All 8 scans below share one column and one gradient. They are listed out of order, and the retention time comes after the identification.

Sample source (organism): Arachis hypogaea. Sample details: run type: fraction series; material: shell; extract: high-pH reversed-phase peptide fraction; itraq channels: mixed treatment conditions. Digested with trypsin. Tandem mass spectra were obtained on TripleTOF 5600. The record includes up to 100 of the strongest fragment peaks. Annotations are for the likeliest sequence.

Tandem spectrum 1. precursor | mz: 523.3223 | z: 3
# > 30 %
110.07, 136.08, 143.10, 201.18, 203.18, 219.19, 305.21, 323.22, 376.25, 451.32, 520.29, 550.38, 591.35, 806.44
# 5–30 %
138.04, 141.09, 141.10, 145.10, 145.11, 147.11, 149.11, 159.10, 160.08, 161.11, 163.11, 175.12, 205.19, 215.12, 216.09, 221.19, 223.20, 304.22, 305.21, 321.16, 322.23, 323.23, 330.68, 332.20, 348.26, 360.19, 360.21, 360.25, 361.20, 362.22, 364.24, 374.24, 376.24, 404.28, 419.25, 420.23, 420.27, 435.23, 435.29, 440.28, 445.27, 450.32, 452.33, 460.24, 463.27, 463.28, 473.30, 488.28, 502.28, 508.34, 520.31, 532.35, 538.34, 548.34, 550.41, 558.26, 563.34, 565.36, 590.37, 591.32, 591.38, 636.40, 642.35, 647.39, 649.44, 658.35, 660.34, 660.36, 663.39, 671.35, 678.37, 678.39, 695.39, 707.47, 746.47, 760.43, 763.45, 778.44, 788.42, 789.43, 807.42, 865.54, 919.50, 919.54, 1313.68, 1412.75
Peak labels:
305.21: cleaved tag
348.26: a1
376.25: b1
435.29: a2
445.27: b2-H2O
451.32: y1
463.28: b2
520.31: b3
550.38: y2
591.35: b4
660.36: b5-H2O
678.37: b5
788.42: b6-H2O
806.44: b6
919.50: b7
Matches:
* (itraq8)-ASGASQLVVK(itraq8) (confidence 99%)
Eluted at 12.2 min

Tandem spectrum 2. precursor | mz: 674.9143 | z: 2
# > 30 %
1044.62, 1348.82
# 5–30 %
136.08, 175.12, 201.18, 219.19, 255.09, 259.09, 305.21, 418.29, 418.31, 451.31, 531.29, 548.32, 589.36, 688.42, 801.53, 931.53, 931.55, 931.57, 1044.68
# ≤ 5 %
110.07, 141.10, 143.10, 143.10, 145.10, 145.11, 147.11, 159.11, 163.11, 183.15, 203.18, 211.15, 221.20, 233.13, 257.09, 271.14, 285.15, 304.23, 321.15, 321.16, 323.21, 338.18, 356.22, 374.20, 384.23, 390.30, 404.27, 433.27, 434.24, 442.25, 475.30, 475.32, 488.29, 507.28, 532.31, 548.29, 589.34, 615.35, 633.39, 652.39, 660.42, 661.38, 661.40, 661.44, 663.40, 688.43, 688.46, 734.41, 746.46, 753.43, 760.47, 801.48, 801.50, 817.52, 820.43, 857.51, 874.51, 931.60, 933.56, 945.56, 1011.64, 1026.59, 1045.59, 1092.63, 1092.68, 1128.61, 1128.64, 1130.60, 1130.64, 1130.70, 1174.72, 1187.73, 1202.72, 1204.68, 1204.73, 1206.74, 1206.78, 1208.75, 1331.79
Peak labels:
136.08: imm Y
175.12: y1
271.14: internal-GNV
305.21: cleaved tag
321.15: y2-NH3
338.18: y2
384.23: internal-GNVI
390.30: a1
434.24: y3-NH3
475.32: b2
531.29: y4-NH3
548.32: y4
589.36: b3
661.40: y5
688.43: b4
760.47: y6
801.53: b5
874.51: y7
931.53: y8
1011.64: b7
1174.72: b8
1348.82: p
Matches:
* (itraq8)-LGNVIPLYR (confidence 99%)
Eluted at 31.9 min

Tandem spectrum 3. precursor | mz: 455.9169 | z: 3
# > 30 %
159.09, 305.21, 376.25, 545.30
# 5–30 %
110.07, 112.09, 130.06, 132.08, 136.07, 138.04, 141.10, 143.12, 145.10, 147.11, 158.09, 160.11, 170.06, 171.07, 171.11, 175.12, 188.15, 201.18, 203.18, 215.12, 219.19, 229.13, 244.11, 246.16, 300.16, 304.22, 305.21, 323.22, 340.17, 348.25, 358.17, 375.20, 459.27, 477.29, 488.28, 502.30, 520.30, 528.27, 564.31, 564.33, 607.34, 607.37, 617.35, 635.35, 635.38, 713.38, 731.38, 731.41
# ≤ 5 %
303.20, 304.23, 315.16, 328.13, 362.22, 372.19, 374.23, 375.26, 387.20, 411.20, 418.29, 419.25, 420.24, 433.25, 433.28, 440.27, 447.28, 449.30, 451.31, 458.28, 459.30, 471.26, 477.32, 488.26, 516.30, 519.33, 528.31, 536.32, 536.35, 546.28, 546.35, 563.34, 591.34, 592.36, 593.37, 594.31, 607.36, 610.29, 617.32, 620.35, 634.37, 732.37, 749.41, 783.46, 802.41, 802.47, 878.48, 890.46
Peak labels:
112.09: imm R-NH3
143.12: internal-GL-CO
158.09: y1-NH3
159.09: imm W
171.11: internal-GL
175.12: y1
229.13: y2-NH3
244.11: internal-WG
246.16: y2
300.16: internal-GLE
305.21: cleaved tag
348.25: a1
358.17: y3-NH3
375.20: y3
376.25: b1
449.30: a2
471.26: y4-NH3
488.28: y4
528.27: y5-NH3
545.30: y5
564.33: b3
607.37: a4
617.35: b4-H2O
635.38: b4
713.38: y6-H2O
731.38: y6
802.41: y7
878.48: b6
Matches:
* (itraq8)-ATSAWGLEAR (confidence 99%)
Eluted at 16.6 min

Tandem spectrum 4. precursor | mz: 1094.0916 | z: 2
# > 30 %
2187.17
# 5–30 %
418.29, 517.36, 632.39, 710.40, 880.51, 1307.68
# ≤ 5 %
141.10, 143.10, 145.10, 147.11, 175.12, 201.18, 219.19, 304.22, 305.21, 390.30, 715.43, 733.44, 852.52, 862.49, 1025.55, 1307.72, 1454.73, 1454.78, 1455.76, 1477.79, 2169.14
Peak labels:
175.12: y1
305.21: cleaved tag
390.30: a1
418.29: b1
517.36: b2
632.39: b3
710.40: y6
715.43: b4-H2O
733.44: b4
852.52: a5
862.49: b5-H2O
880.51: b5
1025.55: y9
1307.68: y12
1454.73: y13
1477.79: b11
2187.17: p
Matches:
* (itraq8)-LVDTFPGQSIDFFGALR (confidence 99%)
Eluted at 55.5 min

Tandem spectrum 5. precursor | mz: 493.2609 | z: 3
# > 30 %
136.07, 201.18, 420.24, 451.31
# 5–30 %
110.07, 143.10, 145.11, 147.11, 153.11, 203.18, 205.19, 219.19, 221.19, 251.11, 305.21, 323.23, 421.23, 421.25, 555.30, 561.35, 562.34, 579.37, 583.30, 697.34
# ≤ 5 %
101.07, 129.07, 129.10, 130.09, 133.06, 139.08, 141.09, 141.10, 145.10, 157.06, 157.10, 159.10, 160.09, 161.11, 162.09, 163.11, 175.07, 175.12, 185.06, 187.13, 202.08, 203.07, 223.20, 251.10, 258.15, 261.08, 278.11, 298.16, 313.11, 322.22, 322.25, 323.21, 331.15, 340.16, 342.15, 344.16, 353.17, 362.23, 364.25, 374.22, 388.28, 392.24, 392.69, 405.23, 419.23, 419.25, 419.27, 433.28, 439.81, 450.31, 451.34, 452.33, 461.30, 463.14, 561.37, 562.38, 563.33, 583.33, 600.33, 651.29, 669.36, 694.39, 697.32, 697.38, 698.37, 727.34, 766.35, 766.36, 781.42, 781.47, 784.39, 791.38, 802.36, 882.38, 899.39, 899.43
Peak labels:
101.07: imm Q
136.07: imm Y
202.08: internal-NS
203.07: internal-SD
305.21: cleaved tag
392.24: a1
420.24: b1
451.31: y1
555.30: a2
562.34: y2-NH3
579.37: y2
583.30: b2
669.36: a3
694.39: y3
697.34: b3
766.36: b4-H2O
781.42: y4
882.38: b5-NH3
899.39: b5
Matches:
* (itraq8)-DYNSDQK(itraq8) (confidence 99%)
Eluted at 4.2 min

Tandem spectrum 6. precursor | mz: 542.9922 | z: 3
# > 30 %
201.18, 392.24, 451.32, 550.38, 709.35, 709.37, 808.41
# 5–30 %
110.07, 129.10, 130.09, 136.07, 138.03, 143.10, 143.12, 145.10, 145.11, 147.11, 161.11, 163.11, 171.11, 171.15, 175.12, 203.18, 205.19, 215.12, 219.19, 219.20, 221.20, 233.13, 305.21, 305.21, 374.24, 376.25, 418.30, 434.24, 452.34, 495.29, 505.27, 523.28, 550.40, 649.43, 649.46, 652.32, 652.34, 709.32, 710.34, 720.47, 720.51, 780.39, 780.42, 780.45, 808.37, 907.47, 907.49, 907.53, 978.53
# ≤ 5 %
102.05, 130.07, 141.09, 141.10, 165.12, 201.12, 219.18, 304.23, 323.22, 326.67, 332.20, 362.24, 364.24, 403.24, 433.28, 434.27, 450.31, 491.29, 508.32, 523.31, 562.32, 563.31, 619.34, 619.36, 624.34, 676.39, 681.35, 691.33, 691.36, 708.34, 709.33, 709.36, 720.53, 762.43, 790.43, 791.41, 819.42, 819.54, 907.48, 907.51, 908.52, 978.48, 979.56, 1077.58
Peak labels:
143.12: internal-VA-CO
171.11: internal-VA
305.21: cleaved tag
364.24: a1
392.24: b1
451.32: y1
495.29: a2
505.27: b2-H2O
523.28: b2
550.38: y2
624.34: a3
649.46: y3
652.32: b3
681.35: a4
691.33: b4-H2O
709.35: b4
720.51: y4
780.42: a5
808.41: b5
907.49: b6
978.53: b7
1077.58: b8
Matches:
* (itraq8)-SMEGVVAVVK(itraq8) (confidence 99%)
Eluted at 20.9 min

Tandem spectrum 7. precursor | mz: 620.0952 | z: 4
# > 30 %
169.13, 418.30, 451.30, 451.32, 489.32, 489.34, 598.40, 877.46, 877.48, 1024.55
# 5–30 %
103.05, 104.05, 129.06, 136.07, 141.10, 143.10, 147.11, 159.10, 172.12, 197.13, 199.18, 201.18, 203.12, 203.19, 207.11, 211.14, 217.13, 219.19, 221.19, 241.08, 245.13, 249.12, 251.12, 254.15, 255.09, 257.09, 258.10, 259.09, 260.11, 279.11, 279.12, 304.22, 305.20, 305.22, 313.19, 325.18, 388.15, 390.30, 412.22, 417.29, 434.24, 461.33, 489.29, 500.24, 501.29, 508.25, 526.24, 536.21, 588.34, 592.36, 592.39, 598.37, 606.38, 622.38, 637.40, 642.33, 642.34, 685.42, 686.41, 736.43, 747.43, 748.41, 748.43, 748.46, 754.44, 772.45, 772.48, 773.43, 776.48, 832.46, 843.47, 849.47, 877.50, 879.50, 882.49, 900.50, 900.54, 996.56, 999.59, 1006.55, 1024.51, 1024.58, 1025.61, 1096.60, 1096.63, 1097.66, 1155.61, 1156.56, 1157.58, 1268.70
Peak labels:
104.05: imm M
254.15: internal-PVG
390.30: a1
418.30: b1
451.32: y1
489.32: b2
592.39: a3
598.40: y2
685.42: y3
748.43: b4
754.44: y4-H2O
772.45: y4
843.47: y5
877.48: b5
882.49: y6-H2O
900.50: y6
996.56: a6
999.59: y7
1006.55: b6-H2O
1024.55: b6
1096.63: y8
1155.61: b7
Matches:
* (itraq8)-LAMQEFMILPVGASSFK(itraq8) (confidence 99%)
Eluted at 52.8 min

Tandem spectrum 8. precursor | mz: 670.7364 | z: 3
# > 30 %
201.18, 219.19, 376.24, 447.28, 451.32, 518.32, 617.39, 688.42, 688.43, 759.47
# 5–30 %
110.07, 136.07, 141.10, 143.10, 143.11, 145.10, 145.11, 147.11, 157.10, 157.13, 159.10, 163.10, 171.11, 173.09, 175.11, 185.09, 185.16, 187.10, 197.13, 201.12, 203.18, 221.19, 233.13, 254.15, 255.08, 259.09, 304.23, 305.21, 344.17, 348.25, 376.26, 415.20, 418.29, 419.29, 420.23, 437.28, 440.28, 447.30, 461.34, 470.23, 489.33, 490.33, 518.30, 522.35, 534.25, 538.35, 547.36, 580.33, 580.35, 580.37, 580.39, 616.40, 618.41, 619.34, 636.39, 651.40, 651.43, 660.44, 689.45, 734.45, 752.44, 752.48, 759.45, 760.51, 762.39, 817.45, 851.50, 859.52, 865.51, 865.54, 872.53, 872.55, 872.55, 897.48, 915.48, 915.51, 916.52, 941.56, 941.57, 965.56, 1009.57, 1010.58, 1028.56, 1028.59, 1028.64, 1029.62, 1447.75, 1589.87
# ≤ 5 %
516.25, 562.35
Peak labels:
145.10: internal-TA-CO
171.11: internal-AV
173.09: internal-TA
348.25: a1
376.24: b1
419.29: a2
451.32: y1
490.33: a3
518.32: b3
562.35: y2-H2O
580.37: y2
617.39: b4
651.40: y3
688.42: y11-H2O^2
688.43: b5
734.45: y4-H2O
752.44: y4
759.47: b6
865.54: y5
872.55: b7
941.57: b8-H2O
1028.59: b9-H2O
Matches:
* (itraq8)-AAAVAALSSVLTAEK(itraq8) (confidence 99%)
Eluted at 47.0 min